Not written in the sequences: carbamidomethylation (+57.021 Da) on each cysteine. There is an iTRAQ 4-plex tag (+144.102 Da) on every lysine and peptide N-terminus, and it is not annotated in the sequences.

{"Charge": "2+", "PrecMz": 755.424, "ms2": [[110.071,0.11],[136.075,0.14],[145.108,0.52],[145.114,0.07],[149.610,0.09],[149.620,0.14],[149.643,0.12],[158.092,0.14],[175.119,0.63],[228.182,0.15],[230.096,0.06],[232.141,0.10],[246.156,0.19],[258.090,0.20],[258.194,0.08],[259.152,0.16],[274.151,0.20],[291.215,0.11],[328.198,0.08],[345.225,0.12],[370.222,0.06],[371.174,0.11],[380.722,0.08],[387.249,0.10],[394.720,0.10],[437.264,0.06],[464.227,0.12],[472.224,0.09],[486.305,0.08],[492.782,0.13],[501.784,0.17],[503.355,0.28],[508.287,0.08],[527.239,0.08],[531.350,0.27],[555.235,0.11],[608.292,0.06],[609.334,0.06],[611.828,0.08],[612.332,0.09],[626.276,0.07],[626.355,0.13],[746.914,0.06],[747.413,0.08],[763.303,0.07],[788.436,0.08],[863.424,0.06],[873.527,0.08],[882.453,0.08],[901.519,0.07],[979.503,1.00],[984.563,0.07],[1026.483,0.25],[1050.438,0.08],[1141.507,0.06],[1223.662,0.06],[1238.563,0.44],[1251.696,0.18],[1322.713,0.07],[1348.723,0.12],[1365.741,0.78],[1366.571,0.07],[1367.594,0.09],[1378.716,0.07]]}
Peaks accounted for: 136.08 is imm(Y), 145.11 is whole tag, 158.09 is y1-NH3, 175.12 is y1, 230.10 is int(PC-CO), 258.09 is int(PC), 259.15 is b1, 328.20 is y3-NH3, 345.23 is y3, 371.17 is int(PCI), 472.22 is int(PCIT), 492.78 is b6-H2O^2, 501.78 is b6^2, 503.36 is a2, 508.29 is y4, 531.35 is b2, 609.33 is y5, 611.83 is b8^2, 612.33 is b8^2+i, 626.36 is y9^2, 746.91 is precursor-NH3^2, 747.41 is precursor-NH3^2+i, 788.44 is b4, 873.53 is a5, 882.45 is y7, 901.52 is b5, 979.50 is y8, 984.56 is b6-H2O, 1251.70 is y9
Candidate peptides:
- NKPCITYGLR | firm
PTMs: only the fixed ones
Formula: C61[13C]6H112N18[15N]2O17S
Theoretical neutral mass: 1508.8377 Da
Source protein: Cytosolic non-specific dipeptidase (Cndp2, Q9D1A2)
Residues: 202-211
Protein's organism: Mus musculus
Stretches of unproven order: none

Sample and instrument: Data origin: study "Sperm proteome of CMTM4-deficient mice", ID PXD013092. Derived from Mus musculus. Conditions of this sample: material: sperm; itraq mix: Cmtm4 knockout and wild type. Enzyme used for proteolysis: trypsin. The instrument in this experiment was Q Exactive.